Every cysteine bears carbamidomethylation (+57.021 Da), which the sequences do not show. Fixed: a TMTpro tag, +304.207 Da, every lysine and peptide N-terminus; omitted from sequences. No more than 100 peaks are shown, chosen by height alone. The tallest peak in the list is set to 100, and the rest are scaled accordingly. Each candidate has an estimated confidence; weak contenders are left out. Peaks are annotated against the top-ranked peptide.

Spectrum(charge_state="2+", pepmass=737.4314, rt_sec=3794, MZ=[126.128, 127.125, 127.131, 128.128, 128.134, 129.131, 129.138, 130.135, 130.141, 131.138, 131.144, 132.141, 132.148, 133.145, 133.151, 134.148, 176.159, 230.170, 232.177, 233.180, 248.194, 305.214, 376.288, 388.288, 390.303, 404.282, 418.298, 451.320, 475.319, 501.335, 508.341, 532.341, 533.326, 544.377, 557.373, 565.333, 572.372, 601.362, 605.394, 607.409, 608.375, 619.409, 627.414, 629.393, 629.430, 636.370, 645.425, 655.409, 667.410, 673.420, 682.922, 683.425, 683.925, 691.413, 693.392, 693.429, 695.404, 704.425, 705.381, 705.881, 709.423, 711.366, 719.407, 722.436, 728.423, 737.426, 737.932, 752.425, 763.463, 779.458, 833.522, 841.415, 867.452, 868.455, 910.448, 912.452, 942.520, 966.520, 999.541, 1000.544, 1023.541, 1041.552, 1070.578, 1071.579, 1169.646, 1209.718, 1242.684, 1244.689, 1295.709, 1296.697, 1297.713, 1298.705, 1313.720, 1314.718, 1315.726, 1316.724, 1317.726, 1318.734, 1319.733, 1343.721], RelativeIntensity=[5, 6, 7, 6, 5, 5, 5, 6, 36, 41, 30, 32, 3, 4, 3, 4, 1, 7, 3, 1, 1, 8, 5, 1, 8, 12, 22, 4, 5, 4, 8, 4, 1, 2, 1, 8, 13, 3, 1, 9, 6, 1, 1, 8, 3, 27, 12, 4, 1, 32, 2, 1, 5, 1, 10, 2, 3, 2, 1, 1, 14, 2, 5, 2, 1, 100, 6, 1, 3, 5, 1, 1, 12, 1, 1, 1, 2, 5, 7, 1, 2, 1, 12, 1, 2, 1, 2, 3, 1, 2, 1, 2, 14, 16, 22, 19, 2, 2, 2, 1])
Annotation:
y1: 451.32
y2: 508.34
y3: 607.41
y4: 722.44
y5: 779.46
y6: 942.52
y7: 999.54
y8: 1070.58
b1: 404.28
b2: 475.32
b3: 532.34
b4: 695.40
b5: 752.43
b6: 867.45
b7: 966.52
b8: 1023.54
y4-18: 704.43
a1: 376.29
a4: 667.41
prec-18^2: 728.42
prec^2: 737.43
cleaved tag: 305.21
reporter ion: 126.13
reporter ion: 127.13
reporter ion: 127.13
reporter ion: 128.13
reporter ion: 128.13
reporter ion: 129.13
reporter ion: 129.14
reporter ion: 130.14
reporter ion: 130.14
reporter ion: 131.14
reporter ion: 131.14
reporter ion: 132.14
reporter ion: 132.15
reporter ion: 133.15
reporter ion: 133.15
reporter ion: 134.15
prec^2 M+1: 737.93
b6 M+1: 868.46
y7 M+1: 1000.54
y8 M+1: 1071.58
Interpretation: VAGYGDVGK (prob. 99%)
Modified residues: only the fixed ones
Chemical formula: C54[13C]14H110N12[15N]4O19
Precursor mass error: -0.1 ppm
Share of listed intensity explained: 57%
Cleavages seen: 8 of 8
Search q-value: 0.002
Peptide ends: one end was not made by the enzyme
Stretches of unproven order: none

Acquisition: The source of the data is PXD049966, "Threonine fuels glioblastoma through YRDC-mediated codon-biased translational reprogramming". The material is from Homo sapiens. Cell pellets lysed in NP-40 buffer with protease and phosphatase inhibitors; 50 µg protein trypsin-digested, TMTpro labelled, fractionated, and analysed on an Orbitrap Fusion Lumos with MS2 acquisition. Recorded for this sample: strain: GSC456; material: glioblastoma stem cells; health: glioblastoma; fraction: 04. For digestion, trypsin was used. Spectra were acquired by HCD fragmentation; the instrument was Orbitrap Fusion Lumos.